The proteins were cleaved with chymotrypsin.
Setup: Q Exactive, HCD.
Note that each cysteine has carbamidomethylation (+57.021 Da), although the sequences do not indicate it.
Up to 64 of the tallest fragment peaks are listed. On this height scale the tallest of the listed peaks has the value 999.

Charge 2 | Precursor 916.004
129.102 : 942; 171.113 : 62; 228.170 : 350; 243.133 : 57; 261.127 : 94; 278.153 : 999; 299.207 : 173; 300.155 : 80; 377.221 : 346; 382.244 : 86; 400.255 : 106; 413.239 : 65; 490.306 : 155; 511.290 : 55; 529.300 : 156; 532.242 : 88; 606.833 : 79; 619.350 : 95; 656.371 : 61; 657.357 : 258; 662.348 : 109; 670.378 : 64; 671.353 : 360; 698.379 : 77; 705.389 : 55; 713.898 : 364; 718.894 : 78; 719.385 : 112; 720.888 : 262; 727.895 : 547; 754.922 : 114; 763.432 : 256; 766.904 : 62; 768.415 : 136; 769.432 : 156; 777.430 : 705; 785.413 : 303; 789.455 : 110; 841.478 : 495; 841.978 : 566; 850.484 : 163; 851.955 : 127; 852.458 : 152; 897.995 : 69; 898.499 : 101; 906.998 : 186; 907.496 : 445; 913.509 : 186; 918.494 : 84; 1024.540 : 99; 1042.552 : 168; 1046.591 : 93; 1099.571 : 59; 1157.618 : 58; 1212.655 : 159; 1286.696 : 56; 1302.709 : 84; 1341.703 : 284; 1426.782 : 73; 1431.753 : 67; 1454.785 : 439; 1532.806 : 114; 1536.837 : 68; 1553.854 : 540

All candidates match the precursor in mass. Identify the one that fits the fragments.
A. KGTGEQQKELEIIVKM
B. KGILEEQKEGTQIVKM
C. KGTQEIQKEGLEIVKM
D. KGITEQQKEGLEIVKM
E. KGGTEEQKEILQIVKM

D; KGITEQQKEGLEIVKM.

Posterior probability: 99%
What each peak is: internal GI at 171.11 | internal VK at 228.17 | internal LE at 243.13 | y_2-NH3 at 261.13 | y_2 at 278.15 | b_3 at 299.21 | internal EGL at 300.16 | y_3 at 377.22 | b_4-H2O at 382.24 | b_4 at 400.26 | internal GLEI at 413.24 | y_4 at 490.31 | b_5-H2O at 511.29 | b_5 at 529.30 | b_11^2 at 606.83 | y_5 at 619.35 | b_6 at 657.36 | b_12-H2O^2 at 662.35 | b_12^2 at 671.35 | b_13-H2O^2 at 718.89 | b_13-NH3^2 at 719.39 | b_13^2 at 727.90 | y_13^2 at 766.90 | b_14^2 at 777.43 | b_7 at 785.41 | y_7 at 789.46 | b_15^2 at 841.48 | b_15^2+i at 841.98 | y_15^2 at 851.96 | y_15^2+i at 852.46 | precursor-H2O^2 at 907.00 | precursor-NH3^2 at 907.50 | b_8 at 913.51 | y_8 at 918.49 | b_9-H2O at 1024.54 | b_9 at 1042.55 | y_9 at 1046.59 | b_10 at 1099.57 | y_10-NH3 at 1157.62 | b_11 at 1212.66 | y_11 at 1302.71 | b_12 at 1341.70 | a_13 at 1426.78 | y_12 at 1431.75 | b_13 at 1454.79 | y_13 at 1532.81 | b_14-NH3 at 1536.84 | b_14 at 1553.85